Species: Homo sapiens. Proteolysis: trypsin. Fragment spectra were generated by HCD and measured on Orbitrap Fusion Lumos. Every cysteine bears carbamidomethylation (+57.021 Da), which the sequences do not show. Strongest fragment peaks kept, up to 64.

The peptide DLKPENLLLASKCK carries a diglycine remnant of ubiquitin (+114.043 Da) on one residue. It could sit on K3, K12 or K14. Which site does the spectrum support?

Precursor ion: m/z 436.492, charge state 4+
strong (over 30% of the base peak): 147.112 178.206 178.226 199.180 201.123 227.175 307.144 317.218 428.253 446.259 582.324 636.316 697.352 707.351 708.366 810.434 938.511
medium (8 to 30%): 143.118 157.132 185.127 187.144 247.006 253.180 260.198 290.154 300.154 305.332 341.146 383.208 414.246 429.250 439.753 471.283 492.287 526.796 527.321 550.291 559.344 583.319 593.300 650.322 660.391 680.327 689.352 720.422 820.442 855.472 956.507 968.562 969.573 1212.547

Assigned site K12: DLKPENLLLASK(gg)CK. A fit to y1 at 147.112 and y2 at 307.144 is obtained with K12 and not with K14. Ion evidence (y4 at 636.316, y5 at 707.351 and b7 at 810.434) fits K12, not K3.

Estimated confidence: 99%
Peak annotations:
147.112,y1
201.123,a2
307.144,y2
341.146,PEN internal
583.319,b5
636.316,y4
680.327,b6-NH3
689.352,y5-H2O
697.352,b6
707.351,y5
810.434,b7
820.442,y6